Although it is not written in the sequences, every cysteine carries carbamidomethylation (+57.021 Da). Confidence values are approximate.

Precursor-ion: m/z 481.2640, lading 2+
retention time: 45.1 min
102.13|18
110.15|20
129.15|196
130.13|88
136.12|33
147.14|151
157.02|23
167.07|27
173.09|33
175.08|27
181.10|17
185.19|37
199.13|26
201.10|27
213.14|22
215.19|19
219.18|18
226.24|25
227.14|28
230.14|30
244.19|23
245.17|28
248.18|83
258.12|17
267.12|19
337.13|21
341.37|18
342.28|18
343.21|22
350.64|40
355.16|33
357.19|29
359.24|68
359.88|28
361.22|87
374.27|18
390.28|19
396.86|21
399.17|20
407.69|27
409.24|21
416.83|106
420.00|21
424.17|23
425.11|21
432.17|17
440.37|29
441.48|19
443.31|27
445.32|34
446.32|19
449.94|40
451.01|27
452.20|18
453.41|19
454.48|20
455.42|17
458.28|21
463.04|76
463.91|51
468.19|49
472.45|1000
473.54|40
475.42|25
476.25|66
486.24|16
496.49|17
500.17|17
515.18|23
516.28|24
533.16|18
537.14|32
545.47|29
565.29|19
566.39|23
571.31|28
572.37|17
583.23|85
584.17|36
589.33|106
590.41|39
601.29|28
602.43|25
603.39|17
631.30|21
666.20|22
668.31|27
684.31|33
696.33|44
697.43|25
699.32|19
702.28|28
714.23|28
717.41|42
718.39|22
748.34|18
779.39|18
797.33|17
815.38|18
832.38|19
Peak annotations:
| m/z | ion |
|---|---|
| 147.14 | y1 +K |
| 248.18 | y2 +T |
| 361.22 | y3 +L |
| 476.25 | y4 +D |
| 589.33 | y5 +L |
| 717.41 | y6 +K |
| 416.83 | y7^2 +D |
| 601.29 | b5 |
| 129.15 | y1-H2O |
| 343.21 | y3-H2O |
| 571.31 | y5-H2O |
| 227.14 | b2-H2O |
| 355.16 | b3-H2O |
| 468.19 | b4-H2O |
| 583.23 | b5-H2O |
| 696.33 | b6-H2O |
| 472.45 | precursor-H2O^2 |
| 590.41 | y5 13C |
| 697.43 | b6-H2O 13C |
| 718.39 | y6 13C |
Ranked matches:
1. EDKLDLTK (99%)
Calculated monoisotopic mass: 960.5128 Da
Precursor error: +0.7 ppm
Bonds covered: 7 of 7

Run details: Protease for the digest: trypsin. The fragmentation method was HCD. Fragment m/z values are accurate only to about 0.5.